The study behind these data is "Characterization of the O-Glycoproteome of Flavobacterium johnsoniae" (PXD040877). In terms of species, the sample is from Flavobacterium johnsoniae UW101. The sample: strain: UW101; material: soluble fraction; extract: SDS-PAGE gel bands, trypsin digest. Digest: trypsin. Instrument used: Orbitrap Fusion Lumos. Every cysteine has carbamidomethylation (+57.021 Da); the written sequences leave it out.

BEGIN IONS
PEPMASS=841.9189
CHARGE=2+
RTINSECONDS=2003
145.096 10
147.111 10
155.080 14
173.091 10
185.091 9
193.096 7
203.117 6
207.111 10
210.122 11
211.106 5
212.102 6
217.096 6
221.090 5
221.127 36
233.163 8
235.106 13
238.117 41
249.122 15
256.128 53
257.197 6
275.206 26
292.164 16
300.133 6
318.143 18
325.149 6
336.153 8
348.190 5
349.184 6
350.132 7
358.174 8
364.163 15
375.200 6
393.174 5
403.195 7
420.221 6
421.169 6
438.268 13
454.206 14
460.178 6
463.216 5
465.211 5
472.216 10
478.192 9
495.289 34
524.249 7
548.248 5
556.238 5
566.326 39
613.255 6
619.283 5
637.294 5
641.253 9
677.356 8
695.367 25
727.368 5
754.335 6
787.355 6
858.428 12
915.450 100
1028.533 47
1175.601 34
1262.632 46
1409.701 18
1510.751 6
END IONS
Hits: {"ATTFSFLGYEAGYKK": "99%"}
Elemental formula: C80H115N17O23 | Calculated monoisotopic mass: 1681.8352 Da | Share of listed intensity explained: 75% | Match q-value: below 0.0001 | Protein's organism: Flavobacterium johnsoniae | Order not fixed by the main ion series: A1-T2
Identified fragments: 147.111 y1 +K | 275.206 y2 +K | 438.268 y3 +Y | 495.289 y4 +G | 566.326 y5 +A | 695.367 y6 +E | 858.428 y7 +Y | 915.450 y8 +G | 1028.533 y9 +L | 1175.601 y10 +F | 1262.632 y11 +S | 1409.701 y12 +F | 1510.751 y13 +T | 173.091 b2 +AT | 257.197 y2-H2O | 677.356 y6-H2O | 155.080 b2-H2O | 256.128 b3-H2O | 403.195 b4-H2O | 637.294 b6-H2O | 145.096 a2 | 193.096 internal GY-CO | 207.111 internal FS-CO | 217.096 internal FS-H2O | 221.090 internal GY | 221.127 internal TF-CO | 235.106 internal FS | 249.122 internal TF | 292.164 internal YK | 318.143 internal TFS-H2O | 336.153 internal TFS | 348.190 internal SFL | 349.184 internal GYK | 350.132 internal GYE | 420.221 internal AGYK | 421.169 internal GYEA | 463.216 internal LGYE